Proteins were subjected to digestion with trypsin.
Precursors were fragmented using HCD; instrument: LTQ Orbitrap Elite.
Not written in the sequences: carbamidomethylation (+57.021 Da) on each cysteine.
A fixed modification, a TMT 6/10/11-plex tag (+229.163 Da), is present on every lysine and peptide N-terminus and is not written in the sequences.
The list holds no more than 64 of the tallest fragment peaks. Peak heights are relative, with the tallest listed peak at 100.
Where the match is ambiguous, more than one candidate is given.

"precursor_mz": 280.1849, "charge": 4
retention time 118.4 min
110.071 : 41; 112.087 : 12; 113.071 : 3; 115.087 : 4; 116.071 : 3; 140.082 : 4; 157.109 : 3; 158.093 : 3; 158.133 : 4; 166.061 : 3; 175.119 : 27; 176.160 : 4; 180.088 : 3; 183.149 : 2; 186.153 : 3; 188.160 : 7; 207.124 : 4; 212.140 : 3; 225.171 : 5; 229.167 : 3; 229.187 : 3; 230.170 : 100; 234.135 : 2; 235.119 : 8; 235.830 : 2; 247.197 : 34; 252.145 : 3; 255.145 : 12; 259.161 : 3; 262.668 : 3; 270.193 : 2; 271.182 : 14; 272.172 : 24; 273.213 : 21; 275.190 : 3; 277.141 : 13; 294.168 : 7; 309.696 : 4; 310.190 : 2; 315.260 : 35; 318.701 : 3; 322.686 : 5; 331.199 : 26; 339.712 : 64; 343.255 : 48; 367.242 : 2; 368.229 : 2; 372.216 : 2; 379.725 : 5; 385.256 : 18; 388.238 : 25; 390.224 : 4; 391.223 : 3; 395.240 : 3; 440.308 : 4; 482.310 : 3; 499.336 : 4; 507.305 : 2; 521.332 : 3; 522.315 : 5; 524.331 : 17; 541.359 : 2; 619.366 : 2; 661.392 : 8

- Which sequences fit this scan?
  LPHRLPR (99%)

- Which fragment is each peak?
  y1 = 175.119 | y2 = 272.172 | y3 = 385.256 | y4 = 541.359 | y4++ = 271.182 | y5++ = 339.712 | y6++ = 388.238 | y6+++ = 259.161 | b1 = 343.255 | b2 = 440.308 | b4++ = 367.242 | y1-H2O = 157.109 | y1-NH3 = 158.093 | y2-NH3 = 255.145 | y3-NH3 = 368.229 | y4-NH3 = 524.331 | y4-NH3++ = 262.668 | y5-NH3 = 661.392 | y5-NH3++ = 331.199 | y6-NH3++ = 379.725 | a1 = 315.260 | PH-CO internal = 207.124 | PH internal = 235.119 | RL internal = 270.193 | HR internal = 294.168 | PHR internal = 391.223 | imm. H = 110.071 | imm. R-NH3 = 112.087 | whole tag = 230.170